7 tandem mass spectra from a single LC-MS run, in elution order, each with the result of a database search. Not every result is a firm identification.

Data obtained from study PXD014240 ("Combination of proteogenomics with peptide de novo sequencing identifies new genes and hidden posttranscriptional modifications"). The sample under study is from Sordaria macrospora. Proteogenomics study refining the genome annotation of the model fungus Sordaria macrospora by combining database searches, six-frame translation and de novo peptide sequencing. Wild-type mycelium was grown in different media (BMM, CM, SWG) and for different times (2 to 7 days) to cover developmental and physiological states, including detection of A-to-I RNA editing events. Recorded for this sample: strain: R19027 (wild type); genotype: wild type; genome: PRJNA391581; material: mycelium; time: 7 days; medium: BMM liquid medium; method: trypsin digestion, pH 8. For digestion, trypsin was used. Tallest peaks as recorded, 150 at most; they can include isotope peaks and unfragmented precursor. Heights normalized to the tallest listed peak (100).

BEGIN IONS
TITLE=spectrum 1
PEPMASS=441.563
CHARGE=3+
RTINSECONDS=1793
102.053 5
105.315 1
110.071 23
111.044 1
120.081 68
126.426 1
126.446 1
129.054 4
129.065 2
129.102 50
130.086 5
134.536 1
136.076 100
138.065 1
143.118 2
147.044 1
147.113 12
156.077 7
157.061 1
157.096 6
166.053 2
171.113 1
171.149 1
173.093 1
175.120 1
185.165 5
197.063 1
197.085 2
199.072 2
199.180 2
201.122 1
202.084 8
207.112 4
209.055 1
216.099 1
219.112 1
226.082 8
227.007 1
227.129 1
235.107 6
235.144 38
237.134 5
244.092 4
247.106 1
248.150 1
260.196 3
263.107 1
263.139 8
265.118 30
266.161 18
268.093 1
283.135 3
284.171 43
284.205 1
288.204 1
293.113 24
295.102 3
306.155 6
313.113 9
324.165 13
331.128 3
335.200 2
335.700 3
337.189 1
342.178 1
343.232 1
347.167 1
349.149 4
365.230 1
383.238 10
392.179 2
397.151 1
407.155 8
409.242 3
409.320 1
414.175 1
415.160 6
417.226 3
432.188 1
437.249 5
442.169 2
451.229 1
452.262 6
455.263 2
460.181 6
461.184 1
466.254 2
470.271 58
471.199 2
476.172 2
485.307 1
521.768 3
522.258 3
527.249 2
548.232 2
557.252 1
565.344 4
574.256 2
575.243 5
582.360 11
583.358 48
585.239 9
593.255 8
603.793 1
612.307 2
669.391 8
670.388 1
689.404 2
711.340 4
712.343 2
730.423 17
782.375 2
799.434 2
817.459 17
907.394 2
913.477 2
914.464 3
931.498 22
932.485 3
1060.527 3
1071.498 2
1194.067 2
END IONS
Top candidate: VYENSFISVHK
Conf.: 99%
Protein's organism: Sordaria macrospora; Precursor neutral mass: 1321.667 Da
Matched peaks: 136.076 imm(Y); 120.081 imm(F); 470.271 y4; 129.102 y1-H2O; 583.358 y5; 284.171 y2; 235.144 a2; 265.118 int YE-CO; 293.113 int YE; 110.071 imm(H); 931.498 y8; 266.161 y2-H2O; 730.423 y6; 817.459 y7; 324.165 int SVH; 147.113 y1; 383.238 y3; 263.139 b2; 226.082 int EN-H2O; 407.155 int YEN; 593.255 b5; 202.084 int NS; 235.107 int SF; 452.262 y4-H2O; 306.155 int SVH-H2O; 237.134 int VH; 437.249 int ISVH; 130.086 y1-NH3; 575.243 b5-H2O; 565.344 y5-H2O; 207.112 int SF-CO; 244.092 int EN; 349.149 int NSF; 1060.527 y9; 522.258 y9-NH3 2+; 521.768 y9-H2O 2+; 914.464 y8-NH3; 799.434 y7-H2O; 913.477 y8-H2O; 612.307 y10 2+; 392.179 b3; 466.254 y8 2+; 365.230 y3-H2O; 603.793 y10-NH3 2+; 216.099 int EN-CO; 201.122 int IS; 227.129 y4-NH3 2+

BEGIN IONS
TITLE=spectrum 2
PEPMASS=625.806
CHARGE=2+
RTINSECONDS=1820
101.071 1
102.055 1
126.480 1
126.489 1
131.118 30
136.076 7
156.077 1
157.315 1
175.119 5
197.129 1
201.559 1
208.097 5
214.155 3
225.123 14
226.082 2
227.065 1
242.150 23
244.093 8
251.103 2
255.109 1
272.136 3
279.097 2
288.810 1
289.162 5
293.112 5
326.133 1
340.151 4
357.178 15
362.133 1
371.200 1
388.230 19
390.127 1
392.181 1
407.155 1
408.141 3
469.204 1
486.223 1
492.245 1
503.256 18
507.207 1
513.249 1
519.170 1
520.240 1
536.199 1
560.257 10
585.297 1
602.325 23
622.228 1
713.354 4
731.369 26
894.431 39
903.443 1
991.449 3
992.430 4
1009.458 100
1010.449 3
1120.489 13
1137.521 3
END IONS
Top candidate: LQDYEVDVNR
Conf.: 99%
Protein's organism: Sordaria macrospora; Precursor neutral mass: 1249.597 Da
Matched peaks: 1009.458 y8; 894.431 y7; 731.369 y6; 602.325 y5; 242.150 b2; 388.230 y3; 503.256 y4; 357.178 b3; 225.123 b2-NH3; 1120.489 y9-NH3; 560.257 y9-H2O 2+; 244.093 int QD; 136.076 imm(Y); 175.119 y1; 289.162 y2; 293.112 int YE; 992.430 y8-NH3; 340.151 b3-NH3; 713.354 y6-H2O; 408.141 int DYE; 214.155 a2; 991.449 y8-H2O; 1137.521 y9; 272.136 y2-NH3; 279.097 int DY; 251.103 int DY-CO; 407.155 int QDY; 492.245 a4; 507.207 int DYEV; 536.199 int QDYE; 390.127 int DYE-H2O; 585.297 y5-NH3; 520.240 b4; 371.200 y3-NH3; 102.055 imm(E); 392.181 int YEV; 101.071 imm(Q)

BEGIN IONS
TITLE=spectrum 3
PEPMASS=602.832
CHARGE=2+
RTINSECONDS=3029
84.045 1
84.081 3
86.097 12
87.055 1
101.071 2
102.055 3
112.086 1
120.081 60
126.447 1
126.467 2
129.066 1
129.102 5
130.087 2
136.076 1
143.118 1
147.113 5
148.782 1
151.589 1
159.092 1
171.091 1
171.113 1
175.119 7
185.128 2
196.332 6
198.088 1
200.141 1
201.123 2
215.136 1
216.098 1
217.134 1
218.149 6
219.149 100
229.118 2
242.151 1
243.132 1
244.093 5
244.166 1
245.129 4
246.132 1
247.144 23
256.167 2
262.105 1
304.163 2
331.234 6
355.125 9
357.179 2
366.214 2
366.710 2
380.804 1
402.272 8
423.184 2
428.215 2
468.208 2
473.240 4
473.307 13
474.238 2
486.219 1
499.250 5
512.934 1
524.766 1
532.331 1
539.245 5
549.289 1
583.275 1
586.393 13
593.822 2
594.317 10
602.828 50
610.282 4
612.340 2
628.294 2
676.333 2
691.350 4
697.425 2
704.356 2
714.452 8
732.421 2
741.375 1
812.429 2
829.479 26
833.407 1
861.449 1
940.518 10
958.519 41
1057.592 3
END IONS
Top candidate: FVEN[Deamidated]QLAALAK
Conf.: 99%
Protein's organism: Sordaria macrospora; Precursor neutral mass: 1203.649 Da
Matched peaks: 219.149 a2; 120.081 imm(F); 602.828 p 2+; 958.519 y9; 829.479 y8; 247.144 b2; 586.393 y6; 473.307 y5; 86.097 imm(L/I); 594.317 p-NH3 2+; 940.518 y9-H2O; 402.272 y4; 714.452 y7; 218.149 y2; 331.234 y3; 244.093 int N[Deamidated]Q; 129.102 y1-H2O; 147.113 y1; 102.055 imm(E); 1057.592 y10; 84.081 imm(K-NH3); 593.822 p-H2O 2+; 229.118 int VE; 428.215 int N[Deamidated]QLA; 697.425 y7-NH3; 130.087 y1-NH3; 357.179 int N[Deamidated]QL; 185.128 int LA; 201.123 y2-NH3; 101.071 imm(Q); 256.167 int LAA; 242.151 int QL; 216.098 int N[Deamidated]Q-CO; 84.045 imm(E-H2O); 486.219 int EN[Deamidated]QL; 200.141 y2-H2O

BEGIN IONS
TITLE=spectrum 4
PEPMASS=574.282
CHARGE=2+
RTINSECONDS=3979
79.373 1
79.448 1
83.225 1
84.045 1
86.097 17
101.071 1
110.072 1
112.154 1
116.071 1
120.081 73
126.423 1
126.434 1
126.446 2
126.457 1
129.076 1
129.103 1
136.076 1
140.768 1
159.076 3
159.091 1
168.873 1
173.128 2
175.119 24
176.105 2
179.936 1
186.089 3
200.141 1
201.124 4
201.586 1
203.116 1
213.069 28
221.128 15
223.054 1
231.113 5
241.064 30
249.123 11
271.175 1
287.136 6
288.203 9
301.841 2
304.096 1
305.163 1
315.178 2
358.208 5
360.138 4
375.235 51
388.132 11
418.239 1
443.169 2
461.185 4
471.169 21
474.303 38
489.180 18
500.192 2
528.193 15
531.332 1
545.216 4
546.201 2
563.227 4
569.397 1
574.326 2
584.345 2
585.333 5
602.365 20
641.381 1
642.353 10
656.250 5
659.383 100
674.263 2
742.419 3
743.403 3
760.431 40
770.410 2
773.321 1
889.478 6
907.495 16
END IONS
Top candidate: C[Pyro-carbamidomethyl]PFTGQVSIR
Conf.: 75%
Precursor neutral mass: 1146.549 Da
Matched peaks: 659.383 y6; 120.081 imm(F); 375.235 y3; 760.431 y7; 474.303 y4; 241.064 b2; 213.069 a2; 175.119 y1; 471.169 b4-H2O; 602.365 y5; 489.180 b4; 86.097 imm(L/I); 907.495 y8; 221.128 int FT-CO; 528.193 b5-H2O; 249.123 int FT; 388.132 b3; 642.353 y6-NH3; 288.203 y2; 287.136 int TGQ; 585.333 y5-NH3; 656.250 b6-H2O; 358.208 y3-NH3; 231.113 int FT-H2O; 201.124 int SI; 360.138 a3; 461.185 a4; 743.403 y7-NH3; 186.089 int GQ; 159.076 int TG; 742.419 y7-H2O; 674.263 b6; 584.345 y5-H2O; 173.128 int SI-CO; 546.201 b5; 271.175 y2-NH3; 773.321 b7; 101.071 imm(Q); 84.045 imm(Q-NH3); 223.054 b2-H2O

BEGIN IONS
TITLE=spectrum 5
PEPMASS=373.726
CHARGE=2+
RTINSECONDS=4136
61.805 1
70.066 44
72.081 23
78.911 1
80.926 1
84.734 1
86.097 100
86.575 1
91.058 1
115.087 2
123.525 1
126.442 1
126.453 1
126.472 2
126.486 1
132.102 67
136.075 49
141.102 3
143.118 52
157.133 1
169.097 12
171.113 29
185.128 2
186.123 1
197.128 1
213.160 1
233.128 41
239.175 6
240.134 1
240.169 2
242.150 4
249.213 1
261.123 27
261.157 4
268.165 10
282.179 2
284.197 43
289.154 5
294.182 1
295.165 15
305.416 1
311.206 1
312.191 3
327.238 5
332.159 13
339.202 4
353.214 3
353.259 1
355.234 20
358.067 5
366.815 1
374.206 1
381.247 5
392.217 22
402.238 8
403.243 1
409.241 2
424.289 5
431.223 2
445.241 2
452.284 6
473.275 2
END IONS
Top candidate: AVLAPYL
Conf.: 90%
Protein's organism: Sordaria macrospora; Precursor neutral mass: 745.437 Da
Matched peaks: 86.097 imm(L/I); 132.102 y1; 143.118 a2; 136.075 imm(Y); 70.066 imm(P); 284.197 b3; 233.128 int PY-CO; 171.113 b2; 261.123 int PY; 72.081 imm(V); 392.217 y3; 355.234 b4; 295.165 y2; 332.159 int APY; 169.097 int AP; 452.284 b5; 424.289 a5; 327.238 a4; 381.247 int VLAP; 141.102 int AP-CO; 185.128 int LA; 282.179 int LAP; 445.241 y4-H2O; 213.160 int VL; 374.206 y3-H2O; 157.133 int LA-CO

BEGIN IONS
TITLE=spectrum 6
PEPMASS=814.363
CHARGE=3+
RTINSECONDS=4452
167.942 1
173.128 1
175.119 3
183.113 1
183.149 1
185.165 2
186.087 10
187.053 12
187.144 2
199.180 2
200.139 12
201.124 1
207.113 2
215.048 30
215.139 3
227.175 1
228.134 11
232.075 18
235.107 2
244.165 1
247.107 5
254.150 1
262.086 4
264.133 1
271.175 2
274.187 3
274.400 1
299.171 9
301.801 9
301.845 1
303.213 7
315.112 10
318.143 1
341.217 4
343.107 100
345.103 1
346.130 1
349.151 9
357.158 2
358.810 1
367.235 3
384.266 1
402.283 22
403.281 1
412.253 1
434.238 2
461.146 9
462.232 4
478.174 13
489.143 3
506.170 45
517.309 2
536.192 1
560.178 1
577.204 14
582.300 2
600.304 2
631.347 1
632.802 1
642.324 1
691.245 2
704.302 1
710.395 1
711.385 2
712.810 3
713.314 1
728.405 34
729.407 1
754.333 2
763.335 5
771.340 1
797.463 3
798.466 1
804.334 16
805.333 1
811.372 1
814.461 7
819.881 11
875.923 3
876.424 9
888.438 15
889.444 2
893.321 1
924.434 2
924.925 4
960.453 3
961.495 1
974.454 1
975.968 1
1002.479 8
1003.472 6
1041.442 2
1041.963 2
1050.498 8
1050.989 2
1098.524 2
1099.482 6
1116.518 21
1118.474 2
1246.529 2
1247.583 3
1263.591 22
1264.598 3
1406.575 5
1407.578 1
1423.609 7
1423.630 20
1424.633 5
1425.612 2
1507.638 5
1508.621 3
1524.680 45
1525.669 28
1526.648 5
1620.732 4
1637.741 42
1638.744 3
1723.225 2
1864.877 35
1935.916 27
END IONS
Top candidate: C[Pyro-carbamidomethyl]AQYANIITC[Carbamidomethyl]FNNC[Carbamidomethyl]PNDVRK
Conf.: 75%
Precursor neutral mass: 2440.067 Da
Matched peaks: 343.107 b3; 1524.680 y12; 506.170 b4; 1637.741 y13; 1864.877 y15; 728.405 y6; 215.048 b2; 1935.916 y16; 402.283 y3; 1263.591 y10; 1116.518 y9; 1423.630 y11; 804.334 b7; 888.438 y7; 577.204 b5; 478.174 a4; 187.053 a2; 200.139 int NI-CO; 228.134 int NI; 315.112 a3; 186.087 int AN; 299.171 int ANI; 349.151 int YAN; 1002.479 y8; 303.213 y2; 1424.633 y11 13C; 1507.638 y12-NH3; 1620.732 y13-NH3; 262.086 int TC[Carbamidomethyl]; 341.217 int NII; 462.232 int YANI; 1264.598 y10 13C; 1638.744 y13 13C; 215.139 int IT; 875.923 y14 2+; 489.143 b4-NH3; 711.385 y6-NH3; 199.180 int II-CO; 691.245 b6; 924.434 y15-NH3 2+; 517.309 y4; 207.113 int YA-CO; 235.107 int YA; 187.144 int IT-CO; 889.444 y7 13C; 582.300 int PNDVR; 631.347 y5; 710.395 y6-H2O; 412.253 int ANII; 536.192 int C[Carbamidomethyl]FNN; 560.178 b5-NH3; 227.175 int II; 729.407 y6 13C; 805.333 b7 13C

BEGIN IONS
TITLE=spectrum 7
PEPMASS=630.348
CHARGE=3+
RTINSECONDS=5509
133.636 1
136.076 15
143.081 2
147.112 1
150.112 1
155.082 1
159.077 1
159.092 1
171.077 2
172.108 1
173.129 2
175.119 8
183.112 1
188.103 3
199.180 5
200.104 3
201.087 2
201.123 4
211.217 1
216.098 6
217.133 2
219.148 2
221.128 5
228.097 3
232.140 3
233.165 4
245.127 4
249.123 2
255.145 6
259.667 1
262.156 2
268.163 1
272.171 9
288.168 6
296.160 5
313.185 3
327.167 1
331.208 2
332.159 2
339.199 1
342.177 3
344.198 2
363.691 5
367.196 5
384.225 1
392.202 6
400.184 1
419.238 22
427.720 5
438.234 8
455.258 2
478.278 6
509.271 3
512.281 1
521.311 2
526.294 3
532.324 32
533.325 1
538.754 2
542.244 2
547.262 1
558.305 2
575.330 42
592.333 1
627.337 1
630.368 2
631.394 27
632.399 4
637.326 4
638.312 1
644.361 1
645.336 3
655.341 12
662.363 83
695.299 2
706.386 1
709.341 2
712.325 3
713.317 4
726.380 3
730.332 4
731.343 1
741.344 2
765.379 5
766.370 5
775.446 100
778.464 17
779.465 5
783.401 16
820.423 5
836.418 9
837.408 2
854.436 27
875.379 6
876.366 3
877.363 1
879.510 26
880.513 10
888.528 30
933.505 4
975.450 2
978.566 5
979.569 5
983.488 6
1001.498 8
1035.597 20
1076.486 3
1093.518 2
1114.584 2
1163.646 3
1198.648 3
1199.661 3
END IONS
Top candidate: QAIAAAEAGAFLISPFVGR
Conf.: 99%
Protein's organism: Sordaria macrospora; Precursor neutral mass: 1888.022 Da
Matched peaks: 775.446 y7; 662.363 y6; 575.330 y5; 888.528 y8; 854.436 b10; 1035.597 y9; 783.401 b9; 655.341 b7; 836.418 b10-H2O; 1001.498 b11; 175.119 y1; 438.234 b5-NH3; 983.488 b11-H2O; 288.168 y5 2+; 478.278 y4; 766.370 b9-NH3; 296.160 b3-NH3; 765.379 b9-H2O; 367.196 b4-NH3; 637.326 b7-H2O; 245.127 int PF; 201.123 int IS; 726.380 b8; 526.294 b6; 1163.646 y11; 313.185 b3; 645.336 y6-NH3; 232.140 y2; 200.104 b2; 509.271 b6-NH3; 709.341 b8-NH3; 331.208 y3; 558.305 y5-NH3; 143.081 int AA; 332.159 int SPF; 217.133 int PF-CO; 455.258 b5; 173.129 int IS-CO; 1114.584 b12; 837.408 b10-NH3; 344.198 int PFV; 201.087 int AE; 638.312 b7-NH3; 183.112 int IS-H2O; 644.361 y6-H2O; 384.225 b4; 172.108 a2